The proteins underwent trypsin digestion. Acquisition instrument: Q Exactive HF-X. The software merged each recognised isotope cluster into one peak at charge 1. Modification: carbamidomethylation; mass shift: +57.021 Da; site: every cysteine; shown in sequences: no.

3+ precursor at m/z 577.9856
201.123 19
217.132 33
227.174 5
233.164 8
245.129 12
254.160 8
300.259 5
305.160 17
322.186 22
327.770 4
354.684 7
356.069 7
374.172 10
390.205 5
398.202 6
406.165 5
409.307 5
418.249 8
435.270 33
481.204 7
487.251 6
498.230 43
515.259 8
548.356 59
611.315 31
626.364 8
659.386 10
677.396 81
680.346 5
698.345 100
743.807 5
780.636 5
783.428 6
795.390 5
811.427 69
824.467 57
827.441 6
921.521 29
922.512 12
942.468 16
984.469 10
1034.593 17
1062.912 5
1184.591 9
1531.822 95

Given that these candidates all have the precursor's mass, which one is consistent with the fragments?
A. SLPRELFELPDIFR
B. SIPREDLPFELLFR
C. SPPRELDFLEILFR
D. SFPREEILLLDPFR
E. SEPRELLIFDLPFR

Candidate B. Counting the matched b and y ions gives 4 for A, 12 for B, 8 for C, 1 for D and 1 for E.

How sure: 0.99
Explained peaks:
- y_2, 322.186
- y_3, 435.270
- y_4, 548.356
- y_5, 677.396
- y_6, 824.467
- y_7, 921.521
- y_8, 1034.593
- y_12, 1531.822
- b_2, 201.123
- b_6, 698.345
- b_7, 811.427
- b_10, 1184.591
- y_2-NH3, 305.160
- y_3-NH3, 418.249
- y_5-H2O, 659.386
- a_7, 783.428
- internal PF-CO, 217.132
- internal LL, 227.174
- internal PF, 245.129
- internal PR, 254.160
- internal PFE, 374.172
- internal LPFE, 487.251
- internal PRED, 498.230
- internal PREDL, 611.315